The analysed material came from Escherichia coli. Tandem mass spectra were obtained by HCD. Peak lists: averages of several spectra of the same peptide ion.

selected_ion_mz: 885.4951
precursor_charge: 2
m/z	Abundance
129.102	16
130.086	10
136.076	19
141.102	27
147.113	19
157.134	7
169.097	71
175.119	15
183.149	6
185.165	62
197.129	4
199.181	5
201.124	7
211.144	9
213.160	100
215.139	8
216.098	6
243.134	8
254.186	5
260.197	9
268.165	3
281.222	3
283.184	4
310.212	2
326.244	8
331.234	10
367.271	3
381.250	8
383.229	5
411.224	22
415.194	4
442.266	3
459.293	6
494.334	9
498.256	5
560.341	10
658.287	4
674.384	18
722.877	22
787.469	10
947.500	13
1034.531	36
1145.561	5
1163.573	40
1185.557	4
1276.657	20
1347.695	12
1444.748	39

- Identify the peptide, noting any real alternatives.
  1) VLLPAIESC(+57.02)INTQALK (almost certain)

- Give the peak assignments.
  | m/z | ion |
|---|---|
| 147.11 | y1 |
| 260.20 | y2 |
| 331.23 | y3 |
| 459.29 | y4 |
| 560.34 | y5 |
| 674.38 | y6 |
| 787.47 | y7 |
| 947.50 | y8 |
| 1034.53 | y9 |
| 1163.57 | y10 |
| 1276.66 | y11 |
| 1347.70 | y12 |
| 1444.75 | y13 |
| 722.88 | y13^2 |
| 213.16 | b2 |
| 326.24 | b3 |
| 494.33 | b5 |
| 129.10 | y1-H2O |
| 130.09 | y1-NH3 |
| 442.27 | y4-NH3 |
| 1145.56 | y10-H2O |
| 185.17 | a2 |
| 141.10 | int PA-CO |
| 169.10 | int PA |
| 183.15 | int LP-CO |
| 211.14 | int LP |
| 215.14 | int IE-CO |
| 216.10 | int NT |
| 243.13 | int IE |
| 411.22 | int PAIE |
| 415.19 | int NTQA |
| 498.26 | int PAIES |
| 658.29 | int PAIESC(+57.02) |